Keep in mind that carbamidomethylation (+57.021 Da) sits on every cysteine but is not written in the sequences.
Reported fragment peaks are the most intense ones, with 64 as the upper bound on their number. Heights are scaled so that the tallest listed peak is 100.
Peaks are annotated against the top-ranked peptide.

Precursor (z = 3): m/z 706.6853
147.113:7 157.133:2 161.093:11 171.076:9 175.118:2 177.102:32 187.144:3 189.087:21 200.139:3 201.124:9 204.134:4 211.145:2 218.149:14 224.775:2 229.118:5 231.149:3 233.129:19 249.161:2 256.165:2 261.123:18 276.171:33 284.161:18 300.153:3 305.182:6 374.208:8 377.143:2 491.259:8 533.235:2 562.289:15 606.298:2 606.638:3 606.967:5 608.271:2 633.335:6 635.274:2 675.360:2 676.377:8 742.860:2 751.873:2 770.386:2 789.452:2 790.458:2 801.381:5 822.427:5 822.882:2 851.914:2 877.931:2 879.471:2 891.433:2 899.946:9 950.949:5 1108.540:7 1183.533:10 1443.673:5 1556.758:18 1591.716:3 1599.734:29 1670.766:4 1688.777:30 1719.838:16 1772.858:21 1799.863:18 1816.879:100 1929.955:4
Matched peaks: 147.113 y1; 218.149 y2; 822.427 y7; 1719.838 y15; 1816.879 y16; 606.298 y16+++; 1929.955 y17; 189.087 b2; 562.289 b5; 675.360 b6; 1183.533 b11; 1443.673 b13; 1556.758 b14; 200.139 y2-H2O; 201.124 y2-NH3; 770.386 y14-NH3++; 851.914 y15-NH3++; 1799.863 y16-NH3; 899.946 y16-H2O++; 171.076 b2-H2O; 284.161 b3-H2O; 161.093 a2; 211.145 internal IP; 233.129 internal PY-CO; 261.123 internal PY; 374.208 internal IPY
Best match: STIPYIVEGANLFITQDAK and a calcium ion in place of two protons (+37.947 Da), position not fixed by the fragments
P(correct): 90%
Measured neutral mass: 2117.034 Da

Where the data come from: The material is from Verticillium dahliae JR2. Mycelia grown 2 days in simulated xylem medium in light; GFP-trap pull-down; chloroform-methanol extraction; trypsin digestion with RapiGest; StageTip cleanup; LC-MS/MS on Q Exactive HF (HCD); MaxQuant/Perseus label-free analysis. Sample details: strain: JR2; material: mycelium; medium: simulated xylem medium; time: 2 days; extract: GFP pull-down eluate. The digesting enzyme was trypsin. MS instrument: Q Exactive HF. Fragment m/z values are singly charged equivalents where a charge could be assigned, and as recorded otherwise.